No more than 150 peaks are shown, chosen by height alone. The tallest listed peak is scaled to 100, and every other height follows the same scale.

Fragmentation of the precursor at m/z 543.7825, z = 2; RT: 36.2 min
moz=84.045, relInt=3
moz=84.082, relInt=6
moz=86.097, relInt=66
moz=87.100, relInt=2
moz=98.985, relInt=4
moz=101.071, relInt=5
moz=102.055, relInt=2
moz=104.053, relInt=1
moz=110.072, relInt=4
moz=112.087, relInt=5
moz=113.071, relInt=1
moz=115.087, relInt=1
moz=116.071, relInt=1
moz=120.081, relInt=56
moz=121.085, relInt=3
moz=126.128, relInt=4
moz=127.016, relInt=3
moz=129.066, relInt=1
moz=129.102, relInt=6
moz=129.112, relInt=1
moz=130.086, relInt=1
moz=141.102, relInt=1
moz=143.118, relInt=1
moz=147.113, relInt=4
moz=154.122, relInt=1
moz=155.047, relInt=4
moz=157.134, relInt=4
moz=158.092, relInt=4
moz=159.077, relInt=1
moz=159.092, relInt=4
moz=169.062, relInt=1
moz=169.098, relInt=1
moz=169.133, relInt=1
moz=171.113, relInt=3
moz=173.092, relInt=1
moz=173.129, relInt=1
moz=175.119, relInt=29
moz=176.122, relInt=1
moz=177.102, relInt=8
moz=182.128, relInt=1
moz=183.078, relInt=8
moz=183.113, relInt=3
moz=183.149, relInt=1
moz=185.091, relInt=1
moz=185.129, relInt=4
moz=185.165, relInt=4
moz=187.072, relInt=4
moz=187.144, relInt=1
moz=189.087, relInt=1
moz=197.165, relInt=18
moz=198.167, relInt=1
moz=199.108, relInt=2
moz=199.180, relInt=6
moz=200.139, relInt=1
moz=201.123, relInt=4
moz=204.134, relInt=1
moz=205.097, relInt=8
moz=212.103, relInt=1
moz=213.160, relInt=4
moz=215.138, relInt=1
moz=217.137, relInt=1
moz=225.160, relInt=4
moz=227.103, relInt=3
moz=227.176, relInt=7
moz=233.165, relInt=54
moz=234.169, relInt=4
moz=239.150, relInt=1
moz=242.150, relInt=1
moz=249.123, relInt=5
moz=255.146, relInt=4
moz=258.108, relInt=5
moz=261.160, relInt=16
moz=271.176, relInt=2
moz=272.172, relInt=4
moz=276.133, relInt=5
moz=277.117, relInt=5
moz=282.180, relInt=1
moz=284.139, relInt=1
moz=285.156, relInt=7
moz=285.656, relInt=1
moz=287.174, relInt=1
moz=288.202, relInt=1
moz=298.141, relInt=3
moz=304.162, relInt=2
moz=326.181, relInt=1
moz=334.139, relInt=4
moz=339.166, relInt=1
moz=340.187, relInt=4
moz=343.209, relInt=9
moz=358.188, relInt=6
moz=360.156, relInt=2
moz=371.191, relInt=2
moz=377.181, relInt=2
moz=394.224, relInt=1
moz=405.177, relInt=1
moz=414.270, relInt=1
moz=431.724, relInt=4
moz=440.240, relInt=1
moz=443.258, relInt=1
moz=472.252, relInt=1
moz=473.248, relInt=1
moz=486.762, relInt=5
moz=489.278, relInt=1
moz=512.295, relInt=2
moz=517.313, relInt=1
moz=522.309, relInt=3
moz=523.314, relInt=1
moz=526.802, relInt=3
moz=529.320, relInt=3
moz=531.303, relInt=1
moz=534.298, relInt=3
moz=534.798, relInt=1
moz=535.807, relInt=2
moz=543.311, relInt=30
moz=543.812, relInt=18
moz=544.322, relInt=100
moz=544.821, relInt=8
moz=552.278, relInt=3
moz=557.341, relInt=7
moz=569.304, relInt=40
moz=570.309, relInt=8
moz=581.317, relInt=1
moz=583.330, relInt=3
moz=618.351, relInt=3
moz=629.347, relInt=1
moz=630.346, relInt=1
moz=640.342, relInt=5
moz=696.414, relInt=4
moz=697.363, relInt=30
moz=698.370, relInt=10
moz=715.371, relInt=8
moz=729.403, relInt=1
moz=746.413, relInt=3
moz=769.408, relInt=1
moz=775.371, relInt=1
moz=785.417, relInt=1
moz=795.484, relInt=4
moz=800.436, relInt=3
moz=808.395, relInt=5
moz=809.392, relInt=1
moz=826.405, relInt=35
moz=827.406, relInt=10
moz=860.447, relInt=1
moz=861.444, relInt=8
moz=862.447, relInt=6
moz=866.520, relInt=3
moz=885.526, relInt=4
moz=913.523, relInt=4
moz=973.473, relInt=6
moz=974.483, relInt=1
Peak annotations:
mz,ion
175.119,y1 +R
272.172,y2 +P
343.209,y3 +A
472.252,y4 +E
569.304,y5 +P
285.156,y5^2
640.342,y6 +A
697.363,y7 +G
826.405,y8 +E
973.473,y9 +F
261.160,b2 +LF
158.092,y1-17
255.146,y2-17
326.181,y3-17
552.278,y5-17
808.395,y8-18
233.165,a2
101.071,GA-28 internal
129.066,GA internal
141.102,AP-28 internal
159.077,EG-28 internal
169.062,EG-18 internal
169.098,AP internal
187.072,EG internal
199.108,PE-28 internal
227.103,PE internal
249.123,FE-28 internal
258.108,EGA internal
277.117,FE internal
298.141,APE internal
334.139,FEG internal
405.177,FEGA internal
84.045,imm E-18
86.097,imm L/I
102.055,imm E
112.087,imm R-17
120.081,imm F
129.112,imm R
87.100,imm L/I isotope
121.085,imm F isotope
176.122,y1 isotope
234.169,a2 isotope
285.656,y5^2 isotope
570.309,y5 isotope
698.370,y7 isotope
809.392,y8-18 isotope
827.406,y8 isotope
974.483,y9 isotope
Hits:
1. LFEGAPEAPR, probability 0.99
Modified residues: none
Elemental formula: C49H75N13O15
Calculated mass: 1085.5506 Da
Share of listed intensity explained: 52%
From protein: Uncharacterized protein (MXAN_3025, Q1D7Y9)
Location: 496-505
Order not fixed by the main ion series: none

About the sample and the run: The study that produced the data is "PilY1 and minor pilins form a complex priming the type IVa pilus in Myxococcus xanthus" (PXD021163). Taxonomy: Myxococcus xanthus DK 1622. Sample conditions: strain: DK1622 derivative. Cleaved with trypsin. Instrument | Q Exactive.